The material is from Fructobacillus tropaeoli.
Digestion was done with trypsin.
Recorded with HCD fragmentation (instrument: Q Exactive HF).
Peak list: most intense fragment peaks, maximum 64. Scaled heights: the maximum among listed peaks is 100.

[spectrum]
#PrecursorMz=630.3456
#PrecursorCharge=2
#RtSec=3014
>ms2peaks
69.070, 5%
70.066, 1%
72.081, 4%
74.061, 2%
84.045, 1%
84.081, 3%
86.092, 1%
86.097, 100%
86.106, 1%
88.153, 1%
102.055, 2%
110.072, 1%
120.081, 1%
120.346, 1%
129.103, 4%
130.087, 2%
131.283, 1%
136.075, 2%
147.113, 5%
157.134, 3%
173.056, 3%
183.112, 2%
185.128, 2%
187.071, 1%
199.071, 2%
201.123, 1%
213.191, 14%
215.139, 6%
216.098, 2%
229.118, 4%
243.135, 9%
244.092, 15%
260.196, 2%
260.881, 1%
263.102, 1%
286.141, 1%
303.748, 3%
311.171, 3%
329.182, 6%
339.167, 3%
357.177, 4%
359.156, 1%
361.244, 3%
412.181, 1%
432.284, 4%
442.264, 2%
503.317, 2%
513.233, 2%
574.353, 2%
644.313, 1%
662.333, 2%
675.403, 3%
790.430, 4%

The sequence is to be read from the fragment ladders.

Precursor m/z 630.3456, charge 2+, neutral mass 1258.677 Da.

y-ion ladder, read starting at the C-terminus, from H2O plus a proton (19.018):
y1 147.113: +128.095 = K
y2 260.196: +113.083 = L/I
y3 361.244: +101.048 = T
y4 432.284: +71.040 = A
y5 503.317: +71.033 = A
y6 574.353: +71.036 = A
y7 675.403: +101.050 = T
y8 790.430: +115.027 = D
Difference between MH+ and the last y ion: 469.25 = a stretch of undetermined residues

From a start of one proton (1.007), the b ions read from the N-terminal end:
b2 229.118: +228.111 = possibly D + L/I, or E + V, or M + P (order not shown)
b3 286.141: +57.023 = G
b4 357.177: +71.036 = A

b 357.177 plus y 790.430 differs from the neutral mass plus two protons by 113.08 = L/I

Combined: [gap 228.111]GALDTAAATLK. These steps give only the mass of each gap. I and L are not distinguished.

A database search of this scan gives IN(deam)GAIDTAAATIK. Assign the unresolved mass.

228.111 = IN(deam) (calculated 228.111)
Its calculated mass is 1258.677 Da, and the precursor gives 1258.677.

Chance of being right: 98%
Peak labels:
147.113  y1
260.196  y2
361.244  y3
432.284  y4
503.317  y5
574.353  y6
675.403  y7
790.430  y8
229.118  b2
286.141  b3
357.177  b4
129.103  y1-H2O
130.087  y1-NH3
339.167  b4-H2O
201.123  a2
329.182  a4
157.134  internal AI-CO
173.056  internal N(deam)G
185.128  internal AI
215.139  internal TI
244.092  internal N(deam)GA
359.156  internal DTAA
74.061  imm. T
84.081  imm. K-NH3
86.097  imm. L/I